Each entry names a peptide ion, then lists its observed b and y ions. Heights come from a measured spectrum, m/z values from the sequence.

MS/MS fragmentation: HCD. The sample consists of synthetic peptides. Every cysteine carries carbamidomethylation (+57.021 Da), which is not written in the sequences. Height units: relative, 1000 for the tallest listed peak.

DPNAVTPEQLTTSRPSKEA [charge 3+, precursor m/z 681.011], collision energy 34
213.087/350 b2
327.130/520 b3
347.193/30 y3
398.167/730 b4
488.757/70 y9++
497.235/240 b5
531.277/130 y5
545.299/50 y10++
598.283/170 b6
609.328/110 y11++
673.849/100 y12++
687.378/110 y6
722.376/1000 y13++
772.899/550 y14++
774.410/190 y7
804.405/40 b15++
822.434/100 y15++
857.952/50 y16++
875.458/340 y8
976.506/690 y9
1089.590/310 y10
1217.648/130 y11
1346.691/40 y12
1443.744/60 y13

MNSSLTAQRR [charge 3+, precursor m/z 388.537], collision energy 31
175.119/120 y1
246.091/50 b2
265.662/20 y4++
316.185/70 y5++
372.727/120 y6++
416.243/170 y7++
459.759/650 y8++
516.781/1000 y9++
530.316/20 y4
631.363/40 y5
831.480/10 y7

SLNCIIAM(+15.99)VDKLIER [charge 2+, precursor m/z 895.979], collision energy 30
175.119/231 y1
201.123/115 b2
304.162/115 y2
315.166/154 b3
475.197/539 b4
588.281/308 b5
658.425/346 y5
658.884/115 y11++
738.899/539 y12++
773.452/346 y6
795.921/692 y13++
872.520/308 y7
1019.555/385 y8
1090.593/1000 y9
1203.677/1000 y10
1316.761/269 y11
1476.791/154 y12

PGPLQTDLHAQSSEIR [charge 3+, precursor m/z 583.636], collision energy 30
155.081/420 b2
175.119/140 y1
252.134/80 b3
288.203/460 y2
365.218/110 b4
464.236/460 y8++
480.251/310 b9++
493.277/100 b5
504.278/100 y4
515.769/100 b10++
520.778/700 y9++
578.291/100 y10++
579.799/100 b11++
591.310/340 y5
623.315/20 b12++
628.815/460 y11++
692.844/530 y12++
709.352/400 b7
719.368/490 y6
731.352/150 b14++
749.386/450 y13++
790.405/980 y7
797.913/500 y14++
822.436/200 b8
826.424/1000 y15++
927.464/230 y8
959.495/20 b9
1040.548/110 y9
1155.575/100 y10
1256.623/150 y11

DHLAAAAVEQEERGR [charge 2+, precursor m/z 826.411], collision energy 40
175.119/40 y1
232.140/60 y2
253.093/1000 b2
366.177/370 b3
388.242/50 y3
437.214/130 b4
508.251/80 b5
517.284/40 y4
579.289/50 b6
608.307/20 y11++
643.826/40 y12++
650.326/30 b7
700.368/40 y13++
768.898/150 y14++
774.385/30 y6
903.428/20 y7
1002.496/20 y8
1073.533/40 y9
1144.571/40 y10
1215.608/40 y11
1286.645/60 y12
1399.729/20 y13

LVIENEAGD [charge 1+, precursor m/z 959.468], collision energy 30
191.066/80 y2
213.160/1000 b2
262.103/120 y3
326.244/360 b3
455.286/290 b4
505.189/140 y5
569.329/130 b5
634.231/50 y6
698.372/470 b6
747.316/80 y7
769.409/50 b7

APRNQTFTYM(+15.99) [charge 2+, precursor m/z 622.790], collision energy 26
166.053/1000 y1
325.198/40 b3
329.117/940 y2
408.212/40 b7++
430.164/290 y3
439.241/30 b4
458.735/110 b8++
540.267/70 b9++
567.300/140 b5
577.233/100 y4
587.271/60 y9++
668.347/250 b6
678.280/40 y5
815.416/670 b7
916.464/940 b8
1076.483/50 y8
1079.527/810 b9

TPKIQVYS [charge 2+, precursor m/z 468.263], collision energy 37
106.050/700 y1
199.108/160 b2
269.113/570 y2
284.676/70 b5++
327.203/310 b3
440.287/310 b4
568.345/1000 b5
667.414/890 b6

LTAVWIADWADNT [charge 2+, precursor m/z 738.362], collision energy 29
120.066/267 y1
215.139/533 b2
234.108/489 y2
286.176/689 b3
349.135/156 y3
385.245/1000 b4
420.173/178 y4
571.324/956 b5
606.252/244 y5
684.408/533 b6
721.279/89 y6
755.445/156 b7
792.316/200 y7
870.472/222 b8
905.400/133 y8
1056.551/111 b9
1091.479/178 y9
1242.615/133 b11

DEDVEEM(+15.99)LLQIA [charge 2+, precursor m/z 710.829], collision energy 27
203.139/1000 y2
245.077/300 b2
331.198/220 y3
360.104/600 b3
444.282/60 y4
459.172/240 b4
557.366/30 y5
588.215/150 b5
704.401/50 y6
717.257/140 b6
833.444/40 y7
864.293/320 b7
977.377/730 b8
1061.555/20 y9
1090.461/460 b9
1218.519/280 b10

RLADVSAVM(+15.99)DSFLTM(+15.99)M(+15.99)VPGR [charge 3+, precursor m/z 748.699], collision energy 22
175.119/50 y1
329.193/1000 y3
412.194/90 y7++
428.262/80 y4
456.257/30 b4
468.736/60 y8++
480.253/80 b9++
537.766/60 b10++
542.270/40 y9++
555.325/50 b5
575.297/80 y5
581.282/140 b11++
642.357/70 b6
654.816/50 b12++
711.358/90 b13++
713.394/110 b7
722.332/180 y6
761.882/60 b14++
812.462/200 b8
823.380/360 y7
835.400/60 b15++
908.918/160 b16++
936.464/230 y8
958.452/190 b17++
959.498/120 b9
1074.525/40 b10
1083.533/90 y9
1161.557/60 b11
1170.565/60 y10
1285.592/60 y11
1308.625/110 b12
1421.709/80 b13

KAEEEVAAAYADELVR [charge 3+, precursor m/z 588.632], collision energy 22
175.119/130 y1
274.187/150 y2
316.174/10 y5++
343.671/40 b6++
351.693/100 y6++
379.190/250 b7++
387.271/120 y3
414.709/470 b8++
433.224/530 y7++
450.227/530 b9++
458.225/10 b4
468.743/140 y8++
504.261/80 y9++
516.314/170 y4
531.759/310 b10++
539.780/30 y10++
567.277/150 b11++
587.267/70 b5
624.791/40 b12++
631.341/850 y5
686.336/190 b6
689.312/70 b13++
702.378/1000 y6
745.854/40 b14++
757.373/360 b7
795.388/10 b15++
828.410/540 b8
865.441/640 y7
899.447/830 b9
936.479/190 y8
1007.516/70 y9
1062.510/100 b10
1078.553/20 y10
1133.547/10 b11
1377.617/10 b13